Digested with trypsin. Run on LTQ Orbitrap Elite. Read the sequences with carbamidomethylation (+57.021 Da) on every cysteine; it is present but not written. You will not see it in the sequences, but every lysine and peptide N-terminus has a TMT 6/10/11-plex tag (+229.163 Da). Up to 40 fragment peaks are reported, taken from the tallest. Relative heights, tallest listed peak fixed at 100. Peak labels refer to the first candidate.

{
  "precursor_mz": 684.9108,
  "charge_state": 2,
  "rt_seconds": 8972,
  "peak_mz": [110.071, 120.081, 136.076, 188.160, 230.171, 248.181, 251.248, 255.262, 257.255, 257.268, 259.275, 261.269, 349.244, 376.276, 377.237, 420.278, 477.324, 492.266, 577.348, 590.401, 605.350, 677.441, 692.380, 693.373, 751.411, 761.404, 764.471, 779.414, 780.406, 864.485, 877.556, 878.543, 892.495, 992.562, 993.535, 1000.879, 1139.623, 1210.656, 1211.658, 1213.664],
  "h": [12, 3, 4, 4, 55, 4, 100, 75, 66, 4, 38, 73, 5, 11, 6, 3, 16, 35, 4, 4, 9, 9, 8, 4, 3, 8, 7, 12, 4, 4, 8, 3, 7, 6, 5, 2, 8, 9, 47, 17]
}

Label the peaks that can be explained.
376.276 (y1), 477.324 (y2), 590.401 (y3), 677.441 (y4), 764.471 (y5), 877.556 (y6), 377.237 (b1), 492.266 (b2), 605.350 (b3), 692.380 (b4), 779.414 (b5), 892.495 (b6), 761.404 (b5-H2O), 349.244 (a1), 120.081 (imm(F)), 230.171 (cleaved tag)

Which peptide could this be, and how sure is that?
FDLSSITK, 0.99

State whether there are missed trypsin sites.
It has none.

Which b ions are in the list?
b1, b2, b3, b4, b5 and b6.

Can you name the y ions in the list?
y1, y2, y3, y4, y5 and y6.

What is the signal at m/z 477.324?
What appears at m/z 477.324 is y2, namely the last 2 residues (TK), charge 1+.